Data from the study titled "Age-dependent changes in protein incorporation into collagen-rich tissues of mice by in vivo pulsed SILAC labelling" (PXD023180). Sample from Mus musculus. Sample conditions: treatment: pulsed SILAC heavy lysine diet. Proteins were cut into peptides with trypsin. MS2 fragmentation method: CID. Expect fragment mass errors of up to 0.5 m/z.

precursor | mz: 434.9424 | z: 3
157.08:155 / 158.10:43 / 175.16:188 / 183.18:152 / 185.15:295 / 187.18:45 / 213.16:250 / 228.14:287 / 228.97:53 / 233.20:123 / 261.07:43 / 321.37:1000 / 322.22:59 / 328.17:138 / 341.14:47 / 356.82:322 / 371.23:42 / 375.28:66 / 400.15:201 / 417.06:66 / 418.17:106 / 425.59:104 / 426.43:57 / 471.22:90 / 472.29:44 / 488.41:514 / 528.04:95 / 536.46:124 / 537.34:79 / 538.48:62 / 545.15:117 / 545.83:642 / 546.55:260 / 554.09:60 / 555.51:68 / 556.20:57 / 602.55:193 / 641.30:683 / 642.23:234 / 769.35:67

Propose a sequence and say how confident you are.
VLDPEGK[Label:13C(6)]GTIK[Label:13C(6)]K[Label:13C(6)]
Reliability: 99%
Could also be: none close

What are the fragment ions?
545.83 → y10^2
488.41 → y9^2
185.15 → a2
213.16 → b2
400.15 → y3
602.55 → y11^2
328.17 → b3
375.28 → y7^2
554.09 → b5